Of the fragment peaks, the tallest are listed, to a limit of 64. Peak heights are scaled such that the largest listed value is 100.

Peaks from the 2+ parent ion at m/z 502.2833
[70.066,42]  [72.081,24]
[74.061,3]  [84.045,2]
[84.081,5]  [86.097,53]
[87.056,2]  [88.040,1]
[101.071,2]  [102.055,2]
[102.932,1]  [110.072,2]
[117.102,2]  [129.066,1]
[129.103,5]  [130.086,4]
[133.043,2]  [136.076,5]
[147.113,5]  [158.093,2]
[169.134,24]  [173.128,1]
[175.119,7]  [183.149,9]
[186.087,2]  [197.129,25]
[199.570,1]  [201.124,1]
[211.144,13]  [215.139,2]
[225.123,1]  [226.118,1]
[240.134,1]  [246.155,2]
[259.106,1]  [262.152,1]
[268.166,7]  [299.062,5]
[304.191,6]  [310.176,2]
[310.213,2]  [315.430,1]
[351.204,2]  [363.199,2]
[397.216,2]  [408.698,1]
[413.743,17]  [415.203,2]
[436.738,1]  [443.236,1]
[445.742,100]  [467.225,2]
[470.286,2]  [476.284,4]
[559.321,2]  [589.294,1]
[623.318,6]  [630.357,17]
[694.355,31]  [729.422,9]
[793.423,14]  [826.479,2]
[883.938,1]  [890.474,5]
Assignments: 70.066: imm(P), 72.081: imm(V), 74.061: imm(T), 86.097: imm(L/I), 158.093: y1-NH3, 169.134: int(PV-CO), 175.119: y1, 183.149: a2, 197.129: int(PV), 211.144: b2, 215.139: int(IT), 262.152: y2, 268.166: int(PVA), 310.213: b3, 363.199: y3, 397.216: y7++, 413.743: y8-CH4SO++, 415.203: int(PVAM[+15.9949]), 436.738: y8-H2O++, 445.742: y8++, 470.286: parent-CH4SO++, 476.284: y4, 559.321: y5-CH4SO, 623.318: y5, 630.357: y6-CH4SO, 694.355: y6, 729.422: y7-CH4SO, 793.423: y7, 826.479: y8-CH4SO, 890.474: y8
Candidate sequences:
  IPVAM[+15.9949]ITSR (confidence 65%)
  IPVAM[+15.9949]LTSR (confidence 30%)
These differ only by I and L, which have the same mass.
Measured neutral mass: 1002.552 Da

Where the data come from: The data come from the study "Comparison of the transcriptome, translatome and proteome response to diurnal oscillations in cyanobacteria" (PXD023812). The origin of the sample is Synechocystis sp. PCC 6803 substr. GT-I. Experimental condition: strain: PCC 6803 substrain GT-I; material: cells; medium: BG-11; setting: turbidostat photobioreactor, artificial day-night light regime, 7% CO2. The proteins had been digested by trypsin. Mass spectrometer: Q Exactive HF. Fragmentation method: HCD.